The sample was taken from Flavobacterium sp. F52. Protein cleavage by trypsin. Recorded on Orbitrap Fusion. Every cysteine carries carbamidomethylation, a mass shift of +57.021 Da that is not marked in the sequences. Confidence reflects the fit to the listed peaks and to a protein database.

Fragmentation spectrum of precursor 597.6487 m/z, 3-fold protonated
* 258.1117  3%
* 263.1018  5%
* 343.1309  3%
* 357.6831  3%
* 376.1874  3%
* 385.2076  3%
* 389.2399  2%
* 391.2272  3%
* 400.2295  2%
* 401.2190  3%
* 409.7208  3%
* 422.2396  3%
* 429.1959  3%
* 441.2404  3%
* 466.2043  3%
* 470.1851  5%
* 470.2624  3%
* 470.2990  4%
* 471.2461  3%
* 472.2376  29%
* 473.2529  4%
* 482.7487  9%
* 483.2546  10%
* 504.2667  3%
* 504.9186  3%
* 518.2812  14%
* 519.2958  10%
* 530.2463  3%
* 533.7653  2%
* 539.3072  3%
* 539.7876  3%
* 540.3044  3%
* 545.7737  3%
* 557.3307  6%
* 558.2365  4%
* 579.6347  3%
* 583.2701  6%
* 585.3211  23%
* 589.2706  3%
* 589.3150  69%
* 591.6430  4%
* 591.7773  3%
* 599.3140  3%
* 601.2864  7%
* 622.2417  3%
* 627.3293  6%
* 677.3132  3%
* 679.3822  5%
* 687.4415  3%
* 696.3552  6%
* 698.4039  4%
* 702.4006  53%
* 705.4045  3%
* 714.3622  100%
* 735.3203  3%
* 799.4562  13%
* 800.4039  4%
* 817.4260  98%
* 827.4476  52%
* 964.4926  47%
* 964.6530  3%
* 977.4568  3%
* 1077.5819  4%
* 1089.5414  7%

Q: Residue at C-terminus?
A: Residue: lysine (K).

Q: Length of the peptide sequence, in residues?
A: The peptide is 15 residues long.

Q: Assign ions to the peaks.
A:
m/z 389.2399: y3
m/z 518.2812: y4
m/z 589.3150: y5
m/z 702.4006: y6
m/z 817.4260: y7
m/z 964.4926: y8
m/z 482.7487: y8 2+
m/z 1077.5819: y9
m/z 472.2376: b4
m/z 585.3211: b5
m/z 714.3622: b6
m/z 357.6831: b6 2+
m/z 827.4476: b7
m/z 1089.5414: b9
m/z 800.4039: y7-NH3
m/z 696.3552: b6-H2O
m/z 557.3307: a5
m/z 799.4562: a7
m/z 591.6430: parent-H2O 3+
m/z 263.1018: internal-FD
m/z 376.1874: internal-IFD
m/z 429.1959: internal-DLAE
m/z 471.2461: internal-DILE
m/z 483.2546: y8 2+ iso1

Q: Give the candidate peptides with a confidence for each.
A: DKDILEIFDLAEEIK
Chance of being right: 99%

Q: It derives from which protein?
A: DNA-directed RNA polymerase subunit beta (rpoB, A0AA94JQF3, Flavobacterium columnare), residues 212 to 226 (other genes whose proteins hold it: 1).

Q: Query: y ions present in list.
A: y3, y4, y5, y6, y7, y8 and y9.

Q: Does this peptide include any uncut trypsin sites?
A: Missed sites: 1, after K2.